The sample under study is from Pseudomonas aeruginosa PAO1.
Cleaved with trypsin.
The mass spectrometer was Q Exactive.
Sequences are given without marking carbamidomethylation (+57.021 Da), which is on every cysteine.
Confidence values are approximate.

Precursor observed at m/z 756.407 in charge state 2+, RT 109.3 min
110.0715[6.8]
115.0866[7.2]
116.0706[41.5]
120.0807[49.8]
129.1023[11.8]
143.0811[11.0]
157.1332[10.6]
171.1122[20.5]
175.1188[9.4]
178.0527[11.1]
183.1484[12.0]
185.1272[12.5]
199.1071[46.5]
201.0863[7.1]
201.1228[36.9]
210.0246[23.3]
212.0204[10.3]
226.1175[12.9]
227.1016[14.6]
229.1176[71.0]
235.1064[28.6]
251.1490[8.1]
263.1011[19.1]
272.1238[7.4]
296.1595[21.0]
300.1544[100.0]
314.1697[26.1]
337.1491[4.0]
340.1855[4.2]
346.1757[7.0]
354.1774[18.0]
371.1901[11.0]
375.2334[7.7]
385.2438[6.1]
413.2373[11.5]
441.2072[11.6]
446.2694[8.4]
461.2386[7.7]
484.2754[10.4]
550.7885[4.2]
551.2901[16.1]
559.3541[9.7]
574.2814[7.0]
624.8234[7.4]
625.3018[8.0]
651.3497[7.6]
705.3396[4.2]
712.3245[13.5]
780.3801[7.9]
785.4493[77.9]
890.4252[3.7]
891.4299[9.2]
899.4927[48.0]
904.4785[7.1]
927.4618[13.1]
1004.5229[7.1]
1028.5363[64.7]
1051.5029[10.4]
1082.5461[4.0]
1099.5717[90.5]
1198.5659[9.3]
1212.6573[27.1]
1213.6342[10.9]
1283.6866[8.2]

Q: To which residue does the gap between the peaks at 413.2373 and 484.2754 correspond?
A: Gap of 71.0381 observed, consistent with residue mass 71.0371 for alanine (A).

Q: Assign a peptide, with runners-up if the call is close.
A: DLALAENPELASLR - 99%

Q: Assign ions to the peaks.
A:
internal LA-CO	157.1332
y1+	175.1188
internal LA	185.1272
internal PE-CO	199.1071
internal AE	201.0863
a2+	201.1228
internal PE	227.1016
b2+	229.1176
b3+	300.1544
internal PEL	340.1855
y3+	375.2334
a4+	385.2438
b4+	413.2373
y4+	446.2694
b5+	484.2754
y5+	559.3541
y7+	785.4493
y8+	899.4927
y9+	1028.5363
y10-NH3+	1082.5461
y10+	1099.5717
y11+	1212.6573
y12+	1283.6866
Another precursor seems to contribute: AAEPQQSPIEFPTP, 2+, precursor 756.37. Ions: y1+ 116.0706, b2+ 143.0811, b3+ 272.1238, y3+ 314.1697, y4+ 461.2386, b7+ 712.3245, b10+ 1051.5029, b11+ 1198.5659